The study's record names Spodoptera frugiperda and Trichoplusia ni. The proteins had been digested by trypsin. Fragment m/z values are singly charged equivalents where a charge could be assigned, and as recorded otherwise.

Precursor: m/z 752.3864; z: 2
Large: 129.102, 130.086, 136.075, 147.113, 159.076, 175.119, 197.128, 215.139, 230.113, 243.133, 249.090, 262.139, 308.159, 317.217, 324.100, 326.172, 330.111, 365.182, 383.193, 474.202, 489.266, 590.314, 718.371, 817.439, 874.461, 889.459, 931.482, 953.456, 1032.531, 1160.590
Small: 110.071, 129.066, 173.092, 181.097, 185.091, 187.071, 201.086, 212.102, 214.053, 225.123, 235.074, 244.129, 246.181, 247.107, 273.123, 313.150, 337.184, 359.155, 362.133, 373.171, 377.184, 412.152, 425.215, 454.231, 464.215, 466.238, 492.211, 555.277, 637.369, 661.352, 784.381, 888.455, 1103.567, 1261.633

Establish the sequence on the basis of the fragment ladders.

Neutral precursor mass: 1502.758 Da, from m/z 752.3864 at charge 2+.

y ladder, starting at 19.018 for water plus a proton, read from the C-terminus:
y1 147.113: +128.095 = K
y2 246.181: +99.068 = V
y3 317.217: +71.036 = A
y5 489.266: +172.049 = possibly D + G (order not shown)
y6 590.314: +101.048 = T
y7 661.352: +71.038 = A
y8 718.371: +57.019 = G
y9 817.439: +99.068 = V
y10 874.461: +57.022 = G
y11 931.482: +57.021 = G
y12 1032.531: +101.049 = T
y13 1103.567: +71.036 = A
y14 1160.590: +57.023 = G
y15 1261.633: +101.043 = T
End of the y ladder to MH+: 242.13 = possibly E + L/I, or K + N (order not shown)

These steps get as far as [242.13]TGATGGVGAT[172.049]AVK, leaving the gaps open.

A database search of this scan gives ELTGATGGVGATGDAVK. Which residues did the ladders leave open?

EL weighs 242.127, for the gap of 242.13.
GD weighs 172.048, for the gap of 172.049.
The peptide's calculated mass is 1502.758 Da.

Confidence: 99%
Ions assigned:
  147.11 y1
  246.18 y2
  317.22 y3
  489.27 y5
  590.31 y6
  661.35 y7
  718.37 y8
  817.44 y9
  874.46 y10
  931.48 y11
  1032.53 y12
  1103.57 y13
  1160.59 y14
  1261.63 y15
  243.13 b2
  129.10 y1-H2O
  130.09 y1-NH3
  225.12 b2-H2O
  326.17 b3-H2O
  383.19 b4-H2O
  454.23 b5-H2O
  555.28 b6-H2O
  215.14 a2
  129.07 GA internal
  159.08 TG internal
  173.09 AT internal
  187.07 DA internal
  212.10 TGA-H2O internal
  230.11 TGA internal